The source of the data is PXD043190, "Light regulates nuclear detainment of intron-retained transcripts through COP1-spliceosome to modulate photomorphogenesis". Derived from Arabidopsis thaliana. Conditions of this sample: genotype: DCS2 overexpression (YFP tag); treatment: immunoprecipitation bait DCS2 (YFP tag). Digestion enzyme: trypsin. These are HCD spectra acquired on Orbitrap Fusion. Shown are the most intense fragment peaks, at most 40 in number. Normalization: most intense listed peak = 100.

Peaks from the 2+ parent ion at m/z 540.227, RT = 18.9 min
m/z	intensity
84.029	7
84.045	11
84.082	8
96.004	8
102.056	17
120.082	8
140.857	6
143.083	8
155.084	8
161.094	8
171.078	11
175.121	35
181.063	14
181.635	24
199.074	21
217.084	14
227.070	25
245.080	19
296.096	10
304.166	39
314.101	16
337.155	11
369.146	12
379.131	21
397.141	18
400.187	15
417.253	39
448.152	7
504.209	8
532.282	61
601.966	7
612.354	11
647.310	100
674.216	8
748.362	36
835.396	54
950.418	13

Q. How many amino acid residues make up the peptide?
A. A total of 9 residues.

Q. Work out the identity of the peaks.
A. {"y(1)": 175.121, "y(2)": 304.166, "y(3)": 417.253, "y(4)": 532.282, "y(5)": 647.310, "y(6)": 748.362, "y(7)": 835.396, "y(8)": 950.418, "b(2)": 245.080, "b(2)-18": 227.070, "b(3)-18": 314.101, "a(1)": 102.056, "a(2)": 217.084, "imm. E-18": 84.045}

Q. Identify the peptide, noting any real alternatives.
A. EDSTDDIER
Assignment confidence: very high

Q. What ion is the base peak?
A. The signal at m/z 647.310 is annotated y(5): the last 5 residues (DDIER), charge 1+.